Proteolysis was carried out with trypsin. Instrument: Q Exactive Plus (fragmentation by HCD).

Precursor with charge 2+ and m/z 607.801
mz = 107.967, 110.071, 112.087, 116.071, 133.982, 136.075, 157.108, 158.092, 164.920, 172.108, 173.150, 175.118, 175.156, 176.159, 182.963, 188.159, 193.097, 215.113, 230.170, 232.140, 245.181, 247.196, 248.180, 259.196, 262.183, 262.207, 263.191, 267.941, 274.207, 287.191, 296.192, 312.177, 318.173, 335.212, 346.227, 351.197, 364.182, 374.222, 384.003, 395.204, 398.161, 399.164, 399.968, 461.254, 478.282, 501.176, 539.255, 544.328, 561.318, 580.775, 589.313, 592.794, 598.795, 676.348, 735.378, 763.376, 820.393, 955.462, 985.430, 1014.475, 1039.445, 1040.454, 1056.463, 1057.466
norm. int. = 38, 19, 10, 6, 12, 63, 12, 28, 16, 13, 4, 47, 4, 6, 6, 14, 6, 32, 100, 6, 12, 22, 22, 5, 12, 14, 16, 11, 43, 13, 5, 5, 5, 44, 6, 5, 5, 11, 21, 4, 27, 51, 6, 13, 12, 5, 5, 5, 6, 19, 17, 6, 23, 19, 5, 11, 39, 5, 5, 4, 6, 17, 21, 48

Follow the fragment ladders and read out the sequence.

Since the precursor at m/z 607.801 has charge 2+, its neutral mass is 1213.587 Da.

Take water plus a proton (19.018) as the start and read the y series from the C-terminus:
y1 175.118: +156.100 = R
y2 232.140: +57.022 = G
y3 395.204: +163.064 = Y
y5 539.255: +144.051 = possibly G + S
Gap between the last y ion and the whole peptide (MH+): 675.34 = residues not identified by this step

Here is the b series, read from the N-terminus and starting from a proton (1.007):
b1 287.191: +286.184 = G with the terminal +229.16
b2 374.222: +87.031 = S
b3 461.254: +87.032 = S
b4 589.313: +128.059 = Q
b5 676.348: +87.035 = S
b6 763.376: +87.028 = S
b7 820.393: +57.017 = G
Step from the final b ion to the whole peptide (MH+ - H2O): 376.19 = residues not identified by this step

(tmt)-GSSQSSGYGR matches; calculated mass 1213.589 Da.

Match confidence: 99%
Fragment ions: imm. R-NH3 = 112.087, imm. Y = 136.075, y1-H2O = 157.108, y1-NH3 = 158.092, y1 = 175.118, y2-NH3 = 215.113, intact tag = 230.170, y2 = 232.140, a1 = 259.196, b1 = 287.191, a2 = 346.227, b2 = 374.222, y3 = 395.204, b3 = 461.254, y5 = 539.255, a4 = 561.318, b4 = 589.313, precursor-H2O++ = 598.795, b5 = 676.348, a6 = 735.378, b6 = 763.376, b7 = 820.393